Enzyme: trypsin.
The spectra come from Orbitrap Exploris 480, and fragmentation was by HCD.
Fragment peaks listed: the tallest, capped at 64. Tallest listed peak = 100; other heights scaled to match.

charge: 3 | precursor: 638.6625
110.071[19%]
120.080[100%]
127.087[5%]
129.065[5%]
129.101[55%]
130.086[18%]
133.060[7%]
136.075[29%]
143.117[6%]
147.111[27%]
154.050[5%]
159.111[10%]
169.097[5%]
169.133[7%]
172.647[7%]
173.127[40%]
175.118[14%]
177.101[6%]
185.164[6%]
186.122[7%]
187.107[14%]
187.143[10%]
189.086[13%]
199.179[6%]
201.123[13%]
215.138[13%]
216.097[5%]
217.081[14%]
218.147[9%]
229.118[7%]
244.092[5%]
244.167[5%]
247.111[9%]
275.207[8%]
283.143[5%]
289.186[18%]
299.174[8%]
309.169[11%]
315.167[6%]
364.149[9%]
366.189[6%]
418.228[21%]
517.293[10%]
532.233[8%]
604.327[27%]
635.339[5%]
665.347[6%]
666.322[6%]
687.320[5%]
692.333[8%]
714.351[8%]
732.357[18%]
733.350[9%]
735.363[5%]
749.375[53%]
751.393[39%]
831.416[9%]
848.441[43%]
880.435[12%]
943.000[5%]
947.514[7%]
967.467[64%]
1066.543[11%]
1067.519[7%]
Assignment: KYELTNVVSEFSVEAAK (0.99)
Modifications: none; Bonds covered: 12 of 16; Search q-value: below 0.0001; Stretches of unproven order: K1-T5
Fragment assignments: Imm-F at 120.080, y1-H2O+ at 129.101, y1-NH3+ at 130.086, Imm-Y at 136.075, y1+ at 147.111, int(VS-CO) at 159.111, int(VS-H2O) at 169.097, int(VS) at 187.107, int(LT-CO) at 187.143, int(SE-CO) at 189.086, y2-NH3+ at 201.123, int(LT) at 215.138, int(TN) at 216.097, int(SE) at 217.081, y2+ at 218.147, int(VE) at 229.118, y3+ at 289.186, b5-H2O++ at 309.169, int(TNV) at 315.167, int(SEF) at 364.149, b6-H2O++ at 366.189, y4+ at 418.228, y5+ at 517.293, y6+ at 604.327, b5+ at 635.339, b6-NH3+ at 732.357, b6+ at 749.375, y7+ at 751.393, b7-NH3+ at 831.416, b7+ at 848.441, y8+ at 880.435, b8+ at 947.514, y9+ at 967.467, y10+ at 1066.543